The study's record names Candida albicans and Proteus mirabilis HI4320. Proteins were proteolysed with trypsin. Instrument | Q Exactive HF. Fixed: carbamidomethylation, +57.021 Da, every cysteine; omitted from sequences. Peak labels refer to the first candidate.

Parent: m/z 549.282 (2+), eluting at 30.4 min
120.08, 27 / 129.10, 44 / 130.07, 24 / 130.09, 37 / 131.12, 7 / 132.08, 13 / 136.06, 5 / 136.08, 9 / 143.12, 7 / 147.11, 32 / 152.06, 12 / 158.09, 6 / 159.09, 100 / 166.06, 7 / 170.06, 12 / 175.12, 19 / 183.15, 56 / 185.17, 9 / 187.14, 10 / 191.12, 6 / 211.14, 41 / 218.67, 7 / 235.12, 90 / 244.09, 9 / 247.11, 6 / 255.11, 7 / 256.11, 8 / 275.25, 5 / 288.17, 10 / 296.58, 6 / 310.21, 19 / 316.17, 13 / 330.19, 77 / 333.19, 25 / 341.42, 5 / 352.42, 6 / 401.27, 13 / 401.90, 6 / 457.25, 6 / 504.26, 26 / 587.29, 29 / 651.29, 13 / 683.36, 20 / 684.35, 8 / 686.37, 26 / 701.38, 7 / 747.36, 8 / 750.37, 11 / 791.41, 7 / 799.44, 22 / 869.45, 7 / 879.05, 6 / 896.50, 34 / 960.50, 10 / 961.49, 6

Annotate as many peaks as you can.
[(129.10, "y1-18"), (130.09, "y1-17"), (147.11, "y1"), (159.09, "immonium W"), (183.15, "PL-28 internal"), (211.14, "PL internal"), (235.12, "b2"), (247.11, "VM(+15.99) internal"), (310.21, "PLV internal"), (316.17, "y2-17"), (330.19, "b3-18"), (333.19, "y2"), (457.25, "PLVM(+15.99) internal"), (504.26, "y4"), (587.29, "y5-64"), (651.29, "y5"), (686.37, "y6-64"), (747.36, "b7-18"), (750.37, "y6"), (799.44, "y7-64"), (896.50, "y8-64"), (960.50, "y8")]

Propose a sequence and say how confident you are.
HPLVM(+15.99)GNWK
Est. probability: 99%
Other candidates: -

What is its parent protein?
Triosephosphate isomerase (tpiA, B4F161, Proteus mirabilis), residues 3 to 11.

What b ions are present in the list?
b2.

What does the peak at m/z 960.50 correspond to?
The peak at m/z 960.50 belongs to y8, i.e. the last 8 residues (PLVMGNWK), charge 1+.